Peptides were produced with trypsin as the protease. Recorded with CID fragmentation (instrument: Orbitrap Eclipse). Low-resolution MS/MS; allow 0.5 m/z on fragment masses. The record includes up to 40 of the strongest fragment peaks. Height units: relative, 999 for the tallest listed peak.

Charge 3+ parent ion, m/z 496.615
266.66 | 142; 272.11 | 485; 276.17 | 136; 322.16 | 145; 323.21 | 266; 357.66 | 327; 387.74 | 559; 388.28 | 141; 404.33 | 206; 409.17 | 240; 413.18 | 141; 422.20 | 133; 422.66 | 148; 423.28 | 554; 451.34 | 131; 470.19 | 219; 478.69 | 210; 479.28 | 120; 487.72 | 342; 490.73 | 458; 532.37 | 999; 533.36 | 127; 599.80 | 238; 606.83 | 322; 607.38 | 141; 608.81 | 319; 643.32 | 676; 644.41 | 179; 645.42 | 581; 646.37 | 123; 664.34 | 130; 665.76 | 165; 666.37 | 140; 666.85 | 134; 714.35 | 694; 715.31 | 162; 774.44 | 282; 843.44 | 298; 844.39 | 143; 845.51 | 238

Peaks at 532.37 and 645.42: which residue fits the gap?
The spacing comes out at 113.05. That corresponds to leucine or isoleucine (L/I), residue mass 113.08.

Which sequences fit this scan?
1) [+304.2071]-VQIEAFSHPR: near certain

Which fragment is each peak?
  532.37 b2
  714.35 y6
  643.32 y5
  645.42 b3
  423.28 b5++
  272.11 y2
  490.73 precursor-H2O+++
  487.72 b6-H2O++
  357.66 y6++
  608.81 b8++
  843.44 y7
  774.44 b4
  409.17 y3
  599.80 b8-H2O++
  845.51 b5
  478.69 y8++
  404.33 b1
  644.41 y5 iso1
  715.31 y6 iso1
  422.66 y7++
  322.16 y5++
  844.39 y7 iso1
  533.36 b2 iso1
  646.37 b3 iso1